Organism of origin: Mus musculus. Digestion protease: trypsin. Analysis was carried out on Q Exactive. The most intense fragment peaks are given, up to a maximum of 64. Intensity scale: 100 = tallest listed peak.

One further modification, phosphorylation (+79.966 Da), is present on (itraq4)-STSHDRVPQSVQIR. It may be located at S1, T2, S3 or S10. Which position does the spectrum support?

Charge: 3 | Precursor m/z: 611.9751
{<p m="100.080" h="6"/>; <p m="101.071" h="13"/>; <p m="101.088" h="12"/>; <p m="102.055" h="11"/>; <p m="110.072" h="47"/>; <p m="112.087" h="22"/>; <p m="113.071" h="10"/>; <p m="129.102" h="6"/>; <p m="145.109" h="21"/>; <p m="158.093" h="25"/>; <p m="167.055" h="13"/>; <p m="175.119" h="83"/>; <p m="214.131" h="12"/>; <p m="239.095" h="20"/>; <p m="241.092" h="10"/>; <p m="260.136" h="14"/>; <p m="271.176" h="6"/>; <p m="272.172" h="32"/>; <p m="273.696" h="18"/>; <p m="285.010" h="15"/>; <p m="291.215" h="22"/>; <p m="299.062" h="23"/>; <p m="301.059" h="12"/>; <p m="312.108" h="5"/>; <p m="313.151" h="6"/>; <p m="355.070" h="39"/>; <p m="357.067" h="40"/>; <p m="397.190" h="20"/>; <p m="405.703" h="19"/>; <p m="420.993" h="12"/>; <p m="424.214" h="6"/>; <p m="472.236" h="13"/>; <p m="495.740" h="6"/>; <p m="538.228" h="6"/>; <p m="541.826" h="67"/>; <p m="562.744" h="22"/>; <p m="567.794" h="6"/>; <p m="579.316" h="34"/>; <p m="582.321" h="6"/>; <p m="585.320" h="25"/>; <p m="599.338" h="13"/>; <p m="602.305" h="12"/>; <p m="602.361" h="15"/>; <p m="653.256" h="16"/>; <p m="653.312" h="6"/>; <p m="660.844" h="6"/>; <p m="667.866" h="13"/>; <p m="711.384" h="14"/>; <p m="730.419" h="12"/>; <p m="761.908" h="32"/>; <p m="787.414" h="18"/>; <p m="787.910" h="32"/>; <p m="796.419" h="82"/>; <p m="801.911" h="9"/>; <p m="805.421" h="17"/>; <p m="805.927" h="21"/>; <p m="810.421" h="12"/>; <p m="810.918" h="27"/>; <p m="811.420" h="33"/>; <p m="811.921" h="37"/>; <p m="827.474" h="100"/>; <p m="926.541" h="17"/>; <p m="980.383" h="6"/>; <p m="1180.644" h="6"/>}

The modification is placed on S1, which gives (itraq4)-S(ph)TSHDRVPQSVQIR. The signal assigned to b1+ at 312.108 and y13++ at 761.908 is compatible with S1 and not with T2. With the modification on S1 there is a fit to b1+ at 312.108, y12++ at 711.384 and y13++ at 761.908; with it on S3 there is not. Checked against y9++ at 541.826, y13++ at 761.908 and y7+ at 827.474: S1 fits, no fit for S10.

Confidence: firm
Ions assigned: 827.47 y7+; 175.12 y1+; 541.83 y9++; 110.07 imm H; 579.32 parent-H3PO4+++; 761.91 y13++; 158.09 y1-NH3+; 112.09 imm R-NH3; 145.11 cleaved tag; 405.70 b6-H3PO4++; 926.54 y8+; 602.36 y5+; 711.38 y12++; 599.34 y10++; 101.07 imm Q; 667.87 y11++; 730.42 y6+; 313.15 PQS internal; 660.84 b11-H3PO4++; 1180.64 y10-NH3+; 567.79 b9-H3PO4++; 271.18 y2-NH3+; 312.11 b1+